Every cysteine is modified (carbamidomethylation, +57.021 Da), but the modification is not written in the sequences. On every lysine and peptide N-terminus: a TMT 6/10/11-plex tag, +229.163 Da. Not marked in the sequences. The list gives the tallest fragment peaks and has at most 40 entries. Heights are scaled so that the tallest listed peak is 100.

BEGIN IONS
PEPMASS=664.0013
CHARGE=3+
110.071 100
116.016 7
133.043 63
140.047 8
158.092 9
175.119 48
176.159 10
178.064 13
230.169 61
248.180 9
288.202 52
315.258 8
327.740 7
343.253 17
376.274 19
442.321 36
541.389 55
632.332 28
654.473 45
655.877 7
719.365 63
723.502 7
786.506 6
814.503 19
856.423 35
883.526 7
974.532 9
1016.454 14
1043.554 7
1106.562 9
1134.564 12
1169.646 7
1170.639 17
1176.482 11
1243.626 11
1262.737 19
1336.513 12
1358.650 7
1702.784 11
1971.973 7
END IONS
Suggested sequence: LVVLCCCHSGTGEIR
Confidence: very strong, 99%
Formula: C79[13C]4H141N24[15N]O25S3; Theoretical neutral mass: 1988.9797 Da; Share of listed intensity explained: 82%; Measured neutral mass: 1988.982 Da
Fragment assignments:
* 110.071 = imm(H)
* 133.043 = imm(C(cam))
* 158.092 = y1-17
* 175.119 = y1
* 230.169 = whole tag
* 288.202 = y2
* 315.258 = a1
* 343.253 = b1
* 442.321 = b2
* 541.389 = b3
* 632.332 = y6
* 654.473 = b4
* 719.365 = y7
* 786.506 = a5
* 814.503 = b5
* 856.423 = y8
* 974.532 = b6
* 1016.454 = y9
* 1106.562 = a7
* 1134.564 = b7
* 1176.482 = y10
* 1336.513 = y11
* 1358.650 = b9
* 1702.784 = b13

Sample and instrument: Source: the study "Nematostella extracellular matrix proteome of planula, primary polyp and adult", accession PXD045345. Species: Nematostella vectensis. Sample details: material: decellularized mesoglea (extracellular matrix). Cleavage enzyme: trypsin. MS instrument: Q Exactive.